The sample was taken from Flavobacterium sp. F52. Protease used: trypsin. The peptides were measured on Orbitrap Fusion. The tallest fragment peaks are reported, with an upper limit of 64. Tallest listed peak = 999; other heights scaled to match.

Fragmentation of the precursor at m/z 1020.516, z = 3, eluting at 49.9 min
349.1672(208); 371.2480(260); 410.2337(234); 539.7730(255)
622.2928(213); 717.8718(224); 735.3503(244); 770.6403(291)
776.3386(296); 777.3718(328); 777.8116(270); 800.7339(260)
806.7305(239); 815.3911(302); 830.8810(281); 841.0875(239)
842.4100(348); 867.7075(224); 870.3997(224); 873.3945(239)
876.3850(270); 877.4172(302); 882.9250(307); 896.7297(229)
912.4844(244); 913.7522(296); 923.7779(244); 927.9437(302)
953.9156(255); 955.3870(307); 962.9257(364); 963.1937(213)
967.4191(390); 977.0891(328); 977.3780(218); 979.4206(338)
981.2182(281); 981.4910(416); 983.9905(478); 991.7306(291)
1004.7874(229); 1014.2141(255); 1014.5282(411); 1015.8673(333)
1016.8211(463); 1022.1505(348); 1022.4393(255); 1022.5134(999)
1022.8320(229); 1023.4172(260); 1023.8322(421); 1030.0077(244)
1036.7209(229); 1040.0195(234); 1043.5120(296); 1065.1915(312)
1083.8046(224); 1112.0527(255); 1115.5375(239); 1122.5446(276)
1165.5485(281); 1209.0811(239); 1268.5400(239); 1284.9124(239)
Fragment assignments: 981.49 = y9, 1268.54 = b10, 877.42 = b14(2+), 1040.02 = b17(2+), 1209.08 = b21-H2O(2+), 1014.53 = p-H2O(3+)
Peptide: EMLDKDPYFEEKEVVLLGEVATVSYR 0.60
Precursor neutral mass: 3058.526 Da